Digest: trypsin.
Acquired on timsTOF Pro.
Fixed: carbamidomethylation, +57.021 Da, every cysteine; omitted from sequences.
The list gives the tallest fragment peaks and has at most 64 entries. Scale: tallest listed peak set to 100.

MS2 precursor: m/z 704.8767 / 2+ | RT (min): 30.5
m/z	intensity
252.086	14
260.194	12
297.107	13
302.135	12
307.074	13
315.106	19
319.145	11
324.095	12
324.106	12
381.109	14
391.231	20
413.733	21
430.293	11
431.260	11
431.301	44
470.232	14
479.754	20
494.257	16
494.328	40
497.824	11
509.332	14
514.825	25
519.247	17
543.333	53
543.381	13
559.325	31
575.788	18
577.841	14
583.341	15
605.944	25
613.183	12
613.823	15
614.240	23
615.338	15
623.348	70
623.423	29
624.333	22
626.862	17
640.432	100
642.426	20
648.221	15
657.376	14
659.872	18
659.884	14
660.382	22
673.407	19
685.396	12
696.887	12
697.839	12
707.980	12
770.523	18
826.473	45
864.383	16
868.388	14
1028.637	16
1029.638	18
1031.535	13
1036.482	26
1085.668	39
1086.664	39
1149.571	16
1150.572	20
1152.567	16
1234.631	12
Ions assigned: y2 = 260.194, y4 = 430.293, y5 = 543.381, y6 = 640.432, y9 = 1028.637, y9(2+) = 514.825, y10 = 1085.668, y10(2+) = 543.333, y11(2+) = 623.348, b2 = 324.095, b9 = 1036.482, b10 = 1149.571, int(PLGIL) = 494.328, y9 isotope = 1029.638, y10 isotope = 1086.664, b10 isotope = 1150.572
Proposed peptide: YCGPYKPLGILK [99%]
Modified residues: only the fixed ones
Molecular formula: C67H105N15O16S
Backbone bonds with an ion: 8 of 11
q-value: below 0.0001